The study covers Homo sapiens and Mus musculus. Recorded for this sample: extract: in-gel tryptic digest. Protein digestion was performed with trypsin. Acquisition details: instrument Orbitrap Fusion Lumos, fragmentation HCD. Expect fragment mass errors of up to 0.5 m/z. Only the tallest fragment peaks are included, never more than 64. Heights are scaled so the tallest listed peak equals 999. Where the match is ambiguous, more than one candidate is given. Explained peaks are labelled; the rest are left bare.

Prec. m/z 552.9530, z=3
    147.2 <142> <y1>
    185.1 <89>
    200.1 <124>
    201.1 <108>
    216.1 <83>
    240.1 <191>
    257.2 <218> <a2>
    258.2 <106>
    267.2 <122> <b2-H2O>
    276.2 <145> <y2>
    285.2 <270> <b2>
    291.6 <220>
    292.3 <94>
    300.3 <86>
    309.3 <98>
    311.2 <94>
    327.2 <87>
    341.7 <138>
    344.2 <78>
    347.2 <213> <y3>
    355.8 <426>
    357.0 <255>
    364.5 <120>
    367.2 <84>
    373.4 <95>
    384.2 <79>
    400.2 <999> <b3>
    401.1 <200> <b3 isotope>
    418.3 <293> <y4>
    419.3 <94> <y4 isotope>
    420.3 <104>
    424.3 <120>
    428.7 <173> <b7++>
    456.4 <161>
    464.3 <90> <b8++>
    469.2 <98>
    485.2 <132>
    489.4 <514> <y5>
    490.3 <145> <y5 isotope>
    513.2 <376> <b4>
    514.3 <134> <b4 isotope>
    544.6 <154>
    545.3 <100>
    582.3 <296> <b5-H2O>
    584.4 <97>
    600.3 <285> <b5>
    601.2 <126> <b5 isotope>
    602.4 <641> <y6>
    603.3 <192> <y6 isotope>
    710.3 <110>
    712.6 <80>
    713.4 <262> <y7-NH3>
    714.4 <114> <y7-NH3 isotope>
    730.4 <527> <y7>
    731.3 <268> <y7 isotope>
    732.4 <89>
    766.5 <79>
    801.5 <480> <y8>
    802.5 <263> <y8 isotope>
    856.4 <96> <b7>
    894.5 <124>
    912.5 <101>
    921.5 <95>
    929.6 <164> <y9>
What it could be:
1. [Acetyl]-IEDLSQQAQLAAAEK - 85%
2. none of these - 15%
PTMs: acetylation on the N-terminus | Precursor mass error: +0.3 ppm | Matched intensity: 65% | Bonds covered: 13 of 14 | Measured neutral mass: 1655.837 Da | Order taken from the database: I1-E2